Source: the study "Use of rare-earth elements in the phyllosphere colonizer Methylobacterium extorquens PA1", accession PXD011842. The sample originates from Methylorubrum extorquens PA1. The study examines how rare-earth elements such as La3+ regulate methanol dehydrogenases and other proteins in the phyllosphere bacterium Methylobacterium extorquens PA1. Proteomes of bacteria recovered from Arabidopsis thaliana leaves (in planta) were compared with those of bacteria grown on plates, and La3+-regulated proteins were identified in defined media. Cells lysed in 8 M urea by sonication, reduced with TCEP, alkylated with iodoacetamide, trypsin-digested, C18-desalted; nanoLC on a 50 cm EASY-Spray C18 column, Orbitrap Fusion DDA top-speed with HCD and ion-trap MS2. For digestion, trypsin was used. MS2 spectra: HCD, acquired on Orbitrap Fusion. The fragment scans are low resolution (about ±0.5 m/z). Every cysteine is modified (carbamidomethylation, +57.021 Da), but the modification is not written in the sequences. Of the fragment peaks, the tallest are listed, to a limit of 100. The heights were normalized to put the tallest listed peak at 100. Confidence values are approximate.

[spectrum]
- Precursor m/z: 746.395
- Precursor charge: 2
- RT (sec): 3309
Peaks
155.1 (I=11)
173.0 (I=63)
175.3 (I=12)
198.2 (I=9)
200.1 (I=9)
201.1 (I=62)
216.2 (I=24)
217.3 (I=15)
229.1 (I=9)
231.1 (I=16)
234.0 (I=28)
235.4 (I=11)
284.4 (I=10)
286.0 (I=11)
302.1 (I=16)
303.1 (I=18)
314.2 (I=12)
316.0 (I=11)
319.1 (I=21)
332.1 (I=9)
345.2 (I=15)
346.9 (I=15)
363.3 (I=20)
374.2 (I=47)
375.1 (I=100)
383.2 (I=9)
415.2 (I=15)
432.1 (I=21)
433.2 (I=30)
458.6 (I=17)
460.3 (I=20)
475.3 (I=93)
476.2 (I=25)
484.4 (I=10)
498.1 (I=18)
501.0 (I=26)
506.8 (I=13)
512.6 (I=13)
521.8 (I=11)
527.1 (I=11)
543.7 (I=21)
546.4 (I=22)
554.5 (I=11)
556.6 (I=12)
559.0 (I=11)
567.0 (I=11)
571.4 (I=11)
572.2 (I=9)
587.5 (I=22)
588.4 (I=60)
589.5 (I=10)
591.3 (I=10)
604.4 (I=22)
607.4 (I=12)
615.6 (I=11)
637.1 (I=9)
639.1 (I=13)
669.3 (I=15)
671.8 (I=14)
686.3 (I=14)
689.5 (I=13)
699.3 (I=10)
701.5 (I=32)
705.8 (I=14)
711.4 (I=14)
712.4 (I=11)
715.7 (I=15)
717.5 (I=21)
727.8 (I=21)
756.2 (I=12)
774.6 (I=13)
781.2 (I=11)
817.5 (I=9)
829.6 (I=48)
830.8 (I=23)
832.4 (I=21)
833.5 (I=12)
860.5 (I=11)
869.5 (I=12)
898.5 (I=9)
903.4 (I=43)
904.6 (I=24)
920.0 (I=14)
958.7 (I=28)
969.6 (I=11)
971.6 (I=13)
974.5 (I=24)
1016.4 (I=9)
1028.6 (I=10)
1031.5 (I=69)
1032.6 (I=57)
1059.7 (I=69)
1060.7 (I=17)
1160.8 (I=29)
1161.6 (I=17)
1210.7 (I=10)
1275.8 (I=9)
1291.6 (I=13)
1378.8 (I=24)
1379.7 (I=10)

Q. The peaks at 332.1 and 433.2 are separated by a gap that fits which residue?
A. The spacing of 101.1 matches threonine (T), whose residue mass is 101.0.

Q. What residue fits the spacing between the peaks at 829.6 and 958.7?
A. Subtraction gives 129.1, which matches the residue mass of glutamate (E) (129.0).

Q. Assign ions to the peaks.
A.
175.3,y1 +R
303.1,y2 +Q
374.2,y3 +A
475.3,y4 +T
588.4,y5 +L
701.5,y6 +L
829.6,y7 +Q
958.7,y8 +E
1059.7,y9 +T
1160.8,y10 +T
1291.6,y11 +M
201.1,b2 +TV
332.1,b3 +M
433.2,b4 +T
571.4,y5-17
314.2,b3-18
173.0,a2
476.2,y4 iso1
589.5,y5 iso1
1060.7,y9 iso1
1161.6,y10 iso1

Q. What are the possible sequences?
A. TVMTTEQLLTAQR, 99%

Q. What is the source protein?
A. MoxR family ATPase (KEC54_08470, A0AAX3WJH0), residues 220 to 232 (other genes whose proteins hold it: 1).